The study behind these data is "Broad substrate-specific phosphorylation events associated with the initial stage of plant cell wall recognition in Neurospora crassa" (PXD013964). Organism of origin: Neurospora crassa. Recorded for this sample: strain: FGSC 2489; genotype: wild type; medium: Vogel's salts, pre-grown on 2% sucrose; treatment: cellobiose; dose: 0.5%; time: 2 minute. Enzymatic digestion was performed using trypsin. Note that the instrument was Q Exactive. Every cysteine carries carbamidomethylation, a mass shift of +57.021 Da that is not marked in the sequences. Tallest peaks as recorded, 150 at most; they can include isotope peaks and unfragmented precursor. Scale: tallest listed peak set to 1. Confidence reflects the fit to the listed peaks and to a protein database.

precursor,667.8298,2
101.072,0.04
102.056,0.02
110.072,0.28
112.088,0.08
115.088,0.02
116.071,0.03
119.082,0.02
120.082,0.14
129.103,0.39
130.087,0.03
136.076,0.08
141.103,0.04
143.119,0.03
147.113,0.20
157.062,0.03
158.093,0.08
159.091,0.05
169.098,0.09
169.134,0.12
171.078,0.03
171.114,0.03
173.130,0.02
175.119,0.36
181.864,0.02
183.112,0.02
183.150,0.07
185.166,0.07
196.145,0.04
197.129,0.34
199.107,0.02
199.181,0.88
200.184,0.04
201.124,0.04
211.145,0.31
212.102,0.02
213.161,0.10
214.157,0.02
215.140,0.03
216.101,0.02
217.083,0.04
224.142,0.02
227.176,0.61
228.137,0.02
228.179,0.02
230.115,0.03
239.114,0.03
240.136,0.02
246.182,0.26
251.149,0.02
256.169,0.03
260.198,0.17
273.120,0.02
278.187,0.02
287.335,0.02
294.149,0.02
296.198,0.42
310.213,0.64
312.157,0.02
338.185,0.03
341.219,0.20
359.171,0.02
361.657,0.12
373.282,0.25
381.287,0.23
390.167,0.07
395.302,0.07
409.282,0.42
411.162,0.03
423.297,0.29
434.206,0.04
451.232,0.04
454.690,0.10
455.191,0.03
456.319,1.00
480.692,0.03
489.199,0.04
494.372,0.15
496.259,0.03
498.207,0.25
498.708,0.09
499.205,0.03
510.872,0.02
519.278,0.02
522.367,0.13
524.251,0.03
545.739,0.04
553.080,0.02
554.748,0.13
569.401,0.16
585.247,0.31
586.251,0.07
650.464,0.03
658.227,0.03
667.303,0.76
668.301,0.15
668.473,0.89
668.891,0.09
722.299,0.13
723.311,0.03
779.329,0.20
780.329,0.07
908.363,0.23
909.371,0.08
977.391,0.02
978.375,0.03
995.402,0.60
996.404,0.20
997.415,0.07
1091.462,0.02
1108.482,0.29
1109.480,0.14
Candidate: no reliable match
Precursor neutral mass: 1333.645 Da